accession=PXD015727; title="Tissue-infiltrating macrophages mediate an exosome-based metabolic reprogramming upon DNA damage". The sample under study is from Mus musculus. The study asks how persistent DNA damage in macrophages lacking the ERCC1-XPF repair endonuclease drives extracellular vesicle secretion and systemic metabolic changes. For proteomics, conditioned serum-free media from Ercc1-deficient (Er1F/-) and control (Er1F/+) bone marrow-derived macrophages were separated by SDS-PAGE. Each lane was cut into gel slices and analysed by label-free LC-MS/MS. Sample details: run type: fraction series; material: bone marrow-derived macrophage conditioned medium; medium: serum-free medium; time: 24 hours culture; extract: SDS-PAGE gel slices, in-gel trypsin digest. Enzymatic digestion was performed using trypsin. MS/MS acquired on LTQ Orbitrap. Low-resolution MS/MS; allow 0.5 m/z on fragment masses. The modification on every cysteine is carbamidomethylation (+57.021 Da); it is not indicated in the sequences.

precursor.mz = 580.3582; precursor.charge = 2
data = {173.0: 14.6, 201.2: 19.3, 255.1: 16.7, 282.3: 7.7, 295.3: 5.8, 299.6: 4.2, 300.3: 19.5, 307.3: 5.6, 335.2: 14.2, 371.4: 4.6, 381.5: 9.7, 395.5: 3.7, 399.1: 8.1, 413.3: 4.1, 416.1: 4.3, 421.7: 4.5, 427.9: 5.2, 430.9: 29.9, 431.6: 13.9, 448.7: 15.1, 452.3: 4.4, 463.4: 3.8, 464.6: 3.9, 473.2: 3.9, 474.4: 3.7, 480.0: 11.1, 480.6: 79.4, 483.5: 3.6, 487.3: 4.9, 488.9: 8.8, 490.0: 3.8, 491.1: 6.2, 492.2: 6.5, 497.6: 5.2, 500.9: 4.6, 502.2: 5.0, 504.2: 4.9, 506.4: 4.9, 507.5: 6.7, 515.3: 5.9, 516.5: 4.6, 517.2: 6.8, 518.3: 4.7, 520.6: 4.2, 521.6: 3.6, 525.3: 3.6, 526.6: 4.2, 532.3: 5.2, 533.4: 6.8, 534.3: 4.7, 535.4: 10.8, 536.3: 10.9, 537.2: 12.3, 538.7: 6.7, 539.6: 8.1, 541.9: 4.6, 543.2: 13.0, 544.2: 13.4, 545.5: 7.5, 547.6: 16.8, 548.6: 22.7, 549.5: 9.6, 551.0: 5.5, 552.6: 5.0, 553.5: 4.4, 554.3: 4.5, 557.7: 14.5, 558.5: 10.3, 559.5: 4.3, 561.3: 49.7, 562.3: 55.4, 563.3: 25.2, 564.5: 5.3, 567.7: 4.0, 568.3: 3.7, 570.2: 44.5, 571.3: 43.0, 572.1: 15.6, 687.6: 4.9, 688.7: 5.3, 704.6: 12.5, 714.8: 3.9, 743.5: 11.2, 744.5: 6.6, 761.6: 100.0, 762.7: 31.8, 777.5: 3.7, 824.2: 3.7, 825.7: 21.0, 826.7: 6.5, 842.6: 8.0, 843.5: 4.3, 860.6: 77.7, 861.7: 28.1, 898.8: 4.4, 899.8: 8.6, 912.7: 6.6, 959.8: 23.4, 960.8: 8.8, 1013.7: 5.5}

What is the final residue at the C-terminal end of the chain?
It is lysine (K).

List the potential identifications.
SLVVGQKISTK (near certain)

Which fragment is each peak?
* 173.0 = a2
* 201.2 = b2
* 282.3 = b3-18
* 300.3 = b3
* 335.2 = y3
* 371.4 = a4
* 381.5 = y7(2+) or b4-18
* 399.1 = b4
* 430.9 = y8(2+)
* 480.6 = y9(2+)
* 537.2 = y10(2+)
* 704.6 = y6
* 743.5 = y7-18
* 761.6 = y7
* 762.7 = y7 iso1
* 825.7 = b8
* 826.7 = b8 iso1
* 842.6 = y8-18
* 843.5 = y8-18 iso1
* 860.6 = y8
* 861.7 = y8 iso1
* 912.7 = b9
* 959.8 = y9
* 960.8 = y9 iso1
* 1013.7 = b10

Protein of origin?
Protein-glutamine gamma-glutamyltransferase 2 (Tgm2, P21981), residues 419 to 429.